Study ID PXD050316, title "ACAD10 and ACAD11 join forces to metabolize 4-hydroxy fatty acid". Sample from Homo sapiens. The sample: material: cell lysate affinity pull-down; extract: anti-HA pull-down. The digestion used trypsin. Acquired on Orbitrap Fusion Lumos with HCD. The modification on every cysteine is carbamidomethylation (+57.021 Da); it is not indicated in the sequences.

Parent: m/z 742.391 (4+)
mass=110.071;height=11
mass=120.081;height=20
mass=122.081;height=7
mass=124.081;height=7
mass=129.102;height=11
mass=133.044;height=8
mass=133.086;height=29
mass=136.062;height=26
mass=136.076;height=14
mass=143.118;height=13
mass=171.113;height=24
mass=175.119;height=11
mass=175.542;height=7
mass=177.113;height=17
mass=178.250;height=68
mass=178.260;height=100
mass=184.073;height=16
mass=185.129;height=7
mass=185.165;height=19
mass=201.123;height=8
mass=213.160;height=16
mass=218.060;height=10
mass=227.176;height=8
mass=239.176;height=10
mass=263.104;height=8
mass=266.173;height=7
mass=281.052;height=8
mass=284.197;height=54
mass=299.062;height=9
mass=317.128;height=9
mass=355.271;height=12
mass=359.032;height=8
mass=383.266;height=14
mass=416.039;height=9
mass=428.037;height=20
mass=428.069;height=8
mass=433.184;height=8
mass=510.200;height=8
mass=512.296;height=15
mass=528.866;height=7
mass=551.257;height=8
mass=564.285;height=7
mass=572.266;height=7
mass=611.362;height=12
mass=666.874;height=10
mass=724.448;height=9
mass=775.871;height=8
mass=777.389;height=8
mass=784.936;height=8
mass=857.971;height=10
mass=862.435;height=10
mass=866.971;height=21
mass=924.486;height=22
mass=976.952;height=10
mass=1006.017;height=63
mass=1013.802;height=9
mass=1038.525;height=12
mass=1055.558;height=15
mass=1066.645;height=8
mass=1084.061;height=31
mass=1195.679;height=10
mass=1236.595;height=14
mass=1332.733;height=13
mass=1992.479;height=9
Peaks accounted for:
* 175.119 = y1
* 512.296 = y4
* 611.362 = y5
* 724.448 = y6
* 1066.645 = y10
* 1195.679 = y11
* 1332.733 = y12
* 666.874 = y12^2
* 866.971 = y16^2
* 924.486 = y17^2
* 1006.017 = y18^2
* 1055.558 = y19^2
* 1084.061 = y20^2
* 171.113 = b2
* 284.197 = b3
* 383.266 = b4
* 857.971 = y16-18^2
* 143.118 = a2
* 355.271 = a4
* 317.128 = internal-CGV
* 110.071 = immonium H
* 133.044 = immonium C(cam)
* 136.076 = immonium Y
Candidates:
#1 VALVLSGCGVYDGTEIHEASAILVHLSR - very high
PTMs: only the fixed ones
Explained intensity: 41%
Protein's organism: Homo sapiens
Neutral mass: 2965.535 Da